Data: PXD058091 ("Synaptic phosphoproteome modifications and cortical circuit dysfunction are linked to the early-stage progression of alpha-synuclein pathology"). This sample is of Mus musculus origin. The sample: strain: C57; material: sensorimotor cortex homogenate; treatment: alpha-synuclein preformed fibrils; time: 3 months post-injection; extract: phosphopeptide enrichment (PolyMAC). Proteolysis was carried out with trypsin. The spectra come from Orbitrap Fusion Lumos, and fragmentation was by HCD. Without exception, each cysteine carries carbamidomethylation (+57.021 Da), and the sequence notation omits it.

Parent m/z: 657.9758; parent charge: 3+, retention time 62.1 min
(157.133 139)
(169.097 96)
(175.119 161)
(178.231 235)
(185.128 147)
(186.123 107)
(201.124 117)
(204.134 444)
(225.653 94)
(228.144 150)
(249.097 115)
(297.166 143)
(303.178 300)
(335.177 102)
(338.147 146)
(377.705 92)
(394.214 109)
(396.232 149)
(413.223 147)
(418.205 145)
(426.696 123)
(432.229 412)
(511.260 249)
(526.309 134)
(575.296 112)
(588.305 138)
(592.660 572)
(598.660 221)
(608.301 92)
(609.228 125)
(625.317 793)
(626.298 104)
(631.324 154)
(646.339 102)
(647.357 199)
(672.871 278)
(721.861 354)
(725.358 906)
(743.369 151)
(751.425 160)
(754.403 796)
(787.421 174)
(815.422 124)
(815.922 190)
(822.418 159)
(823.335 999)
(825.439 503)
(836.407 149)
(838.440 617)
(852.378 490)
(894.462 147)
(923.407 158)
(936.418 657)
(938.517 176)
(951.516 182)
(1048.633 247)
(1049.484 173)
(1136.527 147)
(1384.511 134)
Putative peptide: RAS(+79.97)VDVDLLAPRS(+79.97)PMGK
Match probability: 0.99
Formula: C77H136N24O30P2S; Precursor mass error: +0.3 ppm; Cleavages seen: 9 of 16; Taxon: Mus musculus
Fragment matches:
(157.133 139) <internal LA-CO>
(169.097 96) <internal AP>
(175.119 161) <none>
(178.231 235) <none>
(185.128 147) <internal LA>
(186.123 107) <y2-H2O>
(201.124 117) <none>
(204.134 444) <y2>
(225.653 94) <none>
(228.144 150) <b2>
(249.097 115) <none>
(297.166 143) <b3-H3PO4>
(303.178 300) <none>
(335.177 102) <y3>
(338.147 146) <none>
(377.705 92) <y7-H3PO4++>
(394.214 109) <none>
(396.232 149) <b4-H3PO4>
(413.223 147) <y8-H3PO4++>
(418.205 145) <none>
(426.696 123) <y7++>
(432.229 412) <y4>
(511.260 249) <b5-H3PO4>
(526.309 134) <y10-H3PO4++>
(575.296 112) <y10++>
(588.305 138) <none>
(592.660 572) <none>
(598.660 221) <none>
(608.301 92) <none>
(609.228 125) <b5>
(625.317 793) <prec-H3PO4+++>
(626.298 104) <none>
(631.324 154) <none>
(646.339 102) <none>
(647.357 199) <none>
(672.871 278) <none>
(721.861 354) <b13-H3PO4++>
(725.358 906) <b7-H3PO4>
(743.369 151) <none>
(751.425 160) <none>
(754.403 796) <y7-H3PO4>
(787.421 174) <none>
(815.422 124) <none>
(815.922 190) <none>
(822.418 159) <none>
(823.335 999) <b7>
(825.439 503) <y8-H3PO4>
(836.407 149) <none>
(838.440 617) <b8-H3PO4>
(852.378 490) <y7>
(894.462 147) <none>
(923.407 158) <y8>
(936.418 657) <b8>
(938.517 176) <y9-H3PO4>
(951.516 182) <b9-H3PO4>
(1048.633 247) <none>
(1049.484 173) <b9>
(1136.527 147) <none>
(1384.511 134) <none>